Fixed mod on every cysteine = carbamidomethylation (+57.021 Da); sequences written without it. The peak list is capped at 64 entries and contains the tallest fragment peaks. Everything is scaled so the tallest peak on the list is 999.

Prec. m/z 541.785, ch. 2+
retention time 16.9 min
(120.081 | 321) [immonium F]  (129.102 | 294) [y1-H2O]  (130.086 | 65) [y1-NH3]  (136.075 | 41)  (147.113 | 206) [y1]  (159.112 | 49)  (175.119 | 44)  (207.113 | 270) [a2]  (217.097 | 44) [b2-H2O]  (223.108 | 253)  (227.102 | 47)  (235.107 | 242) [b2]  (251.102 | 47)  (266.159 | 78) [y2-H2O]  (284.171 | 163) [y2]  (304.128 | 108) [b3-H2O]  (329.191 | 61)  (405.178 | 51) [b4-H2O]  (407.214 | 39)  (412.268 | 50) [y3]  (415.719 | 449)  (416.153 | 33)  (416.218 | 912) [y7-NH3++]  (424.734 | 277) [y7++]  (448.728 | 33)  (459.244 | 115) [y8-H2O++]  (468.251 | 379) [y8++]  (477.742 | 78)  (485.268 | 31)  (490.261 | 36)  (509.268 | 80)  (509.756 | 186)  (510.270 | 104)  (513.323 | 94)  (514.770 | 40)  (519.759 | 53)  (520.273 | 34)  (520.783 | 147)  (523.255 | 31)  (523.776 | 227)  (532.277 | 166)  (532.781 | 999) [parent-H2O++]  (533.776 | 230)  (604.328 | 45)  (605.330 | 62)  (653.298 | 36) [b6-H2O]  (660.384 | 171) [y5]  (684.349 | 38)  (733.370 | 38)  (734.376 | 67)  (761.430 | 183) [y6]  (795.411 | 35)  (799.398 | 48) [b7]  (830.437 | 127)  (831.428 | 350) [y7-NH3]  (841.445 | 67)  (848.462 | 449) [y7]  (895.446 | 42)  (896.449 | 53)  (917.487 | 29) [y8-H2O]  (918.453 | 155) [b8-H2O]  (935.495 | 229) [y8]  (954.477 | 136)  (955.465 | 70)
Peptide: FSSTFTKHK
P(correct): 99%
Alternatives: n/a
Chemical formula: C50H75N13O14
Matched intensity: 65%
Bond coverage: 7 of 8
Observed mass: 1081.555 Da
Order not fixed by the main ion series: F5-T6

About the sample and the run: Sample details: run type: standard. The technique used to fragment the peptides was HCD. Sample: chemically synthesised peptides.